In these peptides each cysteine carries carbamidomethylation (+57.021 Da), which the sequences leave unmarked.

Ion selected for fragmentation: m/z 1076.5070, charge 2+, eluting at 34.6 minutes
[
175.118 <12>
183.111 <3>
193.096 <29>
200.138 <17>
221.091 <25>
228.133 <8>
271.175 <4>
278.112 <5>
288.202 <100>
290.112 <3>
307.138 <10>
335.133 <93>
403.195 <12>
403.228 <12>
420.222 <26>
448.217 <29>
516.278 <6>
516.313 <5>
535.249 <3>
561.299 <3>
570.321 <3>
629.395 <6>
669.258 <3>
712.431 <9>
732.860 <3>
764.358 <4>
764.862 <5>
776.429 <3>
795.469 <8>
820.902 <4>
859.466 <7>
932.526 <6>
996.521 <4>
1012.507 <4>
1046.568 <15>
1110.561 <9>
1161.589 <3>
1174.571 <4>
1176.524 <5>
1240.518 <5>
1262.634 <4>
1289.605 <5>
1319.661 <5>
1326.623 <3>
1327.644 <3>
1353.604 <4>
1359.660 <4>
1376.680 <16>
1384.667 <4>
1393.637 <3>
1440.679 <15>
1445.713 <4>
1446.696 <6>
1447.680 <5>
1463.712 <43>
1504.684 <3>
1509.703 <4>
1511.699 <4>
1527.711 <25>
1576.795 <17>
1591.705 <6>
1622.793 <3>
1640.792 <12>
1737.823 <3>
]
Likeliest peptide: GYNIISGGTDNHM[Oxidation]M[Oxidation]LIDLR (99%)
Theoretical neutral mass: 2151.0089 Da; Error: -4.4 ppm; Matched intensity: 68%; Backbone bonds with an ion: 13 of 18; Source protein: Serine hydroxymethyltransferase (glyA, A5FEF4); Protein positions: 312-330
Ions assigned:
[
175.118 <12> = y1+
183.111 <3> = none
193.096 <29> = a2+
200.138 <17> = int. NI-CO
221.091 <25> = b2+
228.133 <8> = int. NI
271.175 <4> = y2-NH3+
278.112 <5> = int. YN
288.202 <100> = y2+
290.112 <3> = none
307.138 <10> = a3+
335.133 <93> = b3+
403.195 <12> = none
403.228 <12> = y3+
420.222 <26> = a4+
448.217 <29> = b4+
516.278 <6> = none
516.313 <5> = y4+
535.249 <3> = none
561.299 <3> = b5+
570.321 <3> = none
629.395 <6> = y5+
669.258 <3> = none
712.431 <9> = y6-CH4SO+
732.860 <3> = none
764.358 <4> = none
764.862 <5> = none
776.429 <3> = y6+
795.469 <8> = none
820.902 <4> = none
859.466 <7> = y7-CH4SO+
932.526 <6> = none
996.521 <4> = y8-CH4SO+
1012.507 <4> = none
1046.568 <15> = none
1110.561 <9> = y9-CH4SO+
1161.589 <3> = none
1174.571 <4> = y9+
1176.524 <5> = none
1240.518 <5> = none
1262.634 <4> = none
1289.605 <5> = y10+
1319.661 <5> = none
1326.623 <3> = none
1327.644 <3> = none
1353.604 <4> = none
1359.660 <4> = none
1376.680 <16> = none
1384.667 <4> = none
1393.637 <3> = none
1440.679 <15> = y13-CH4SO+
1445.713 <4> = none
1446.696 <6> = none
1447.680 <5> = none
1463.712 <43> = none
1504.684 <3> = y13+
1509.703 <4> = none
1511.699 <4> = none
1527.711 <25> = y14-CH4SO+
1576.795 <17> = none
1591.705 <6> = y14+
1622.793 <3> = none
1640.792 <12> = y15-CH4SO+
1737.823 <3> = none
]

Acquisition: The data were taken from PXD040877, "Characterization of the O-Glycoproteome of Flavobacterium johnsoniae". Species sampled: Flavobacterium johnsoniae UW101. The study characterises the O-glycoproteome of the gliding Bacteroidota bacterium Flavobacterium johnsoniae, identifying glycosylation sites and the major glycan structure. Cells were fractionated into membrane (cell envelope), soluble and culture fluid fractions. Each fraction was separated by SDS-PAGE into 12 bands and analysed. Recorded for this sample: strain: UW101; material: soluble fraction; extract: SDS-PAGE gel bands, trypsin digest. The proteins had been digested by trypsin. The experiment used Orbitrap Fusion Lumos as its mass spectrometer.